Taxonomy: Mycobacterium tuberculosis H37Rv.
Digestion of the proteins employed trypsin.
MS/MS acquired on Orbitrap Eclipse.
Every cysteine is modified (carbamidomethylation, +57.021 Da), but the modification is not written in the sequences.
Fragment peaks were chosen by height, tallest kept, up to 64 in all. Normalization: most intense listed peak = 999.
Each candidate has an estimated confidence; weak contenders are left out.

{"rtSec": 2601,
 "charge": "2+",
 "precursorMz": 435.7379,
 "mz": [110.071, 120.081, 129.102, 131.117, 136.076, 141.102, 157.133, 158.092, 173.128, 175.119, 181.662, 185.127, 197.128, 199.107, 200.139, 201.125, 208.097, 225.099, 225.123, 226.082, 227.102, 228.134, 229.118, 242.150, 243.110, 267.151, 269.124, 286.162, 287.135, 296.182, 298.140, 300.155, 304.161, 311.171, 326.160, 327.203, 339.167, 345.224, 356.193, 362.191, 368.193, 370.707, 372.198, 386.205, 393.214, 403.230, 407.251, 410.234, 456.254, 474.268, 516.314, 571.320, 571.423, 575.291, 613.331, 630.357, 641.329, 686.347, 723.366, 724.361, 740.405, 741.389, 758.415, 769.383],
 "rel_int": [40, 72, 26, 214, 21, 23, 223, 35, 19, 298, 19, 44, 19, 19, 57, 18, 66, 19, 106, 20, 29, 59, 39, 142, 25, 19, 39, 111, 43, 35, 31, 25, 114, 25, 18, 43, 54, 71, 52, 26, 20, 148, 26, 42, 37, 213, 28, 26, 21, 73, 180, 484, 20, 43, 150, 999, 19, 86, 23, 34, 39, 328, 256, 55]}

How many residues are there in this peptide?
Peptide length = 8 residues.

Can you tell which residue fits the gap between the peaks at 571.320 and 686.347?
Measured gap 115.027 versus residue mass 115.027: a match to aspartate (D).

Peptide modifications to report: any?
None.

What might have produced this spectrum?
ALDPEAVR 99%

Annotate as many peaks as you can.
- y1, 175.119
- y3, 345.224
- y4, 474.268
- y5, 571.320
- y5^2+, 286.162
- y6, 686.347
- b2, 185.127
- b3, 300.155
- y1-NH3, 158.092
- y4-H2O, 456.254
- a2, 157.133
- internal PEA, 298.140
Further peaks fit a co-eluting peptide: LQNLVER, 2+, precursor 436.25. Ions: b2 242.150, y2 304.161, b3 356.193, y3 403.230, y4 516.314, y5 630.357, y6 758.415